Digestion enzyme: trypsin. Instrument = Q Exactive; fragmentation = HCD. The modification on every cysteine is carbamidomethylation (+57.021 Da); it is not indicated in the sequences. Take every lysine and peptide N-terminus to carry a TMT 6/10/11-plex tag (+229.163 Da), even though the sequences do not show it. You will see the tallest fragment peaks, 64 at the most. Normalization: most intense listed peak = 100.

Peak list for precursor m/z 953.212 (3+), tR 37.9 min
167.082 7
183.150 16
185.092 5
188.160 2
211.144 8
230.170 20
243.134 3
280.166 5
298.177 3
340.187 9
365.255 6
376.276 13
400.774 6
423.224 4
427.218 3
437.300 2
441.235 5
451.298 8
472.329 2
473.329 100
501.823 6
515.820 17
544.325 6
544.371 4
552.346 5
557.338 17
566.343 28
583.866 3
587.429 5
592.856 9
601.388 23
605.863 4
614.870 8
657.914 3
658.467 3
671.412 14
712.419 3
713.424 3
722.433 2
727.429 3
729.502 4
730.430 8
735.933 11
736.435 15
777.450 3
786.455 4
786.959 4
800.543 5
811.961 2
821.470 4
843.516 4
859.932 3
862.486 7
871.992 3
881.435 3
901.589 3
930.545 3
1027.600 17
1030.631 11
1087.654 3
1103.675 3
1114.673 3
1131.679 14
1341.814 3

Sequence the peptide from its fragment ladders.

At charge 3+, a precursor m/z of 953.212 gives a neutral mass of 2856.614 Da.

y fragments, read from the C-terminus, starting with one water and one proton (19.018):
y1 376.276: +357.258 = K(+229.16)
y2 473.329: +97.053 = P
y3 544.371: +71.042 = A
y4 601.388: +57.017 = G
y5 730.430: +129.042 = E
y6 843.516: +113.086 = L/I
y7 930.545: +87.029 = S
y8 1027.600: +97.055 = P
Gap from the last y ion to MH+: 1830.02 = residues left unassigned

The b ions, taken from the N-terminus, build up from a proton (1.007):
b1 587.429: +586.422 = K(+229.16) with the terminal +229.16
b2 658.467: +71.038 = A
b3 729.502: +71.035 = A
b4 800.543: +71.041 = A
b5 901.589: +101.046 = T
b6 1030.631: +129.042 = E
b7 1131.679: +101.048 = T
b9 1341.814: +210.135 = possibly L/I + P (order not shown)

Between the cleavages of b 1341.814 and y 1027.600, by the precursor mass: 489.21 = residues left unassigned

What the steps support is KAAATET[210.135 Da][489.21 Da]PSLEGAPK; they leave the rest open. Any L could be I.

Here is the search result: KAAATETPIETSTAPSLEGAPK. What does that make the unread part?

210.135 Da is PI, whose residues add up to 210.137.
489.21 Da is ETSTA, whose residues add up to 489.207.
The whole peptide comes to 2856.605 Da, against 2856.614 measured.

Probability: 99%
Peak annotations:
ion	m/z
internal-PS-H2O	167.082
internal-PI-CO	183.150
internal-PS	185.092
internal-PI	211.144
cleaved tag	230.170
internal-IE	243.134
internal-PSL-H2O	280.166
internal-PSL	298.177
internal-PIE	340.187
b3++	365.255
y1	376.276
b4++	400.774
internal-PSLE	427.218
internal-ETPI	441.235
b5++	451.298
y2	473.329
b6++	515.820
y3	544.371
b7-H2O++	557.338
b7++	566.343
b1	587.429
y4	601.388
b8-H2O++	605.863
b8++	614.870
b2	658.467
b9++	671.412
y5-H2O	712.419
b3	729.502
y5	730.430
b10++	735.933
b10++ iso1	736.435
b11-H2O++	777.450
b11++	786.455
b11++ iso1	786.959
b4	800.543
y6	843.516
b13-NH3++	871.992
b5	901.589
y7	930.545
y8	1027.600
b6	1030.631
b7	1131.679
b9	1341.814